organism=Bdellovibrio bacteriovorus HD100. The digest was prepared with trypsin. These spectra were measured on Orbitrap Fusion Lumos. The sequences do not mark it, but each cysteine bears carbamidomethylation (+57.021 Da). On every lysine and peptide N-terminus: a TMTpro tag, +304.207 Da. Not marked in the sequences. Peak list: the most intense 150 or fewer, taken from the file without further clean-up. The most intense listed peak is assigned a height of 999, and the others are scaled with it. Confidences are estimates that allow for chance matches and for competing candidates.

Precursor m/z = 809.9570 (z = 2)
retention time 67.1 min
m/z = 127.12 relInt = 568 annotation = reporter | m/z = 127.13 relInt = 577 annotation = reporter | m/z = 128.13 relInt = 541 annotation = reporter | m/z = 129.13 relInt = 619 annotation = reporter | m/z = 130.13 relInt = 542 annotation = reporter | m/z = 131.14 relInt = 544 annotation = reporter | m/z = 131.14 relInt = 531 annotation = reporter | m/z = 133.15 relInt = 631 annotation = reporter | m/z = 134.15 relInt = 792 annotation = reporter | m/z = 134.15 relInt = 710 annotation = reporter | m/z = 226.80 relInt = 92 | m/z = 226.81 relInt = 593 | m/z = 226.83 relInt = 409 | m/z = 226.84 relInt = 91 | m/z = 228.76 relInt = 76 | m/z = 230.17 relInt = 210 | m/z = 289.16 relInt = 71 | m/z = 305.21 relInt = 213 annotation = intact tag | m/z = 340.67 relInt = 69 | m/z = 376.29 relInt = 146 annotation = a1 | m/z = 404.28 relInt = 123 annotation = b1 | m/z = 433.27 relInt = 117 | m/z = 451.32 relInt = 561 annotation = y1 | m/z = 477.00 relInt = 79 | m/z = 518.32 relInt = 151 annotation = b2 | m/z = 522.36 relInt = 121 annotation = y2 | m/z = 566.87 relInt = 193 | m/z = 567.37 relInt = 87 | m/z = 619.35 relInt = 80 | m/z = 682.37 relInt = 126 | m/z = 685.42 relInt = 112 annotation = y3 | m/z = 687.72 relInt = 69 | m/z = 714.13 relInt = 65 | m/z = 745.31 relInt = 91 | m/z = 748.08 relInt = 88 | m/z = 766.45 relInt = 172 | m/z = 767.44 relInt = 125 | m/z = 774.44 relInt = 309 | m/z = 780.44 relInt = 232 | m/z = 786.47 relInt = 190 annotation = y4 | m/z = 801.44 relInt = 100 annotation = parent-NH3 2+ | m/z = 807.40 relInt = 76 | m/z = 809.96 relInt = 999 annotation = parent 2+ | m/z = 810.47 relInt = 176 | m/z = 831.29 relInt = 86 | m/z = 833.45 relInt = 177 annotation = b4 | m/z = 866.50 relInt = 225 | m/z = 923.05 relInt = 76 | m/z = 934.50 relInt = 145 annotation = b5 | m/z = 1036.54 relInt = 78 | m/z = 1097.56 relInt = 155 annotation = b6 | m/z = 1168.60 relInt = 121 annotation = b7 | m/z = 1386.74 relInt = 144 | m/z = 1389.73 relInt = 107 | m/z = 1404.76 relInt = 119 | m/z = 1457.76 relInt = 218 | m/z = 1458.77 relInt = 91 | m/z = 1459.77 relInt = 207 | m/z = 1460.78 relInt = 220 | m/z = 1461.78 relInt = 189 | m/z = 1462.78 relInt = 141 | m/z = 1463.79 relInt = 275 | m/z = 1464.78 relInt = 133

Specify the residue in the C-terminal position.
K, lysine.

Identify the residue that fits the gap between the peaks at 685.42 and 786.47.
That is a gap of 101.05, so it matches threonine (T) (residue mass 101.05).

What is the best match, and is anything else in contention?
{"VNWETYAK": "secure, 99%"}

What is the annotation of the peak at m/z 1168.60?
What appears at m/z 1168.60 is b7, namely the first 7 residues (VNWETYA), charge 1+.

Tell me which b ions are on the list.
b1, b2, b4, b5, b6 and b7.

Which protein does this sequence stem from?
2-oxoadipate dioxygenase/decarboxylase (Bd2420, Q6MKH3), residues 137 to 144.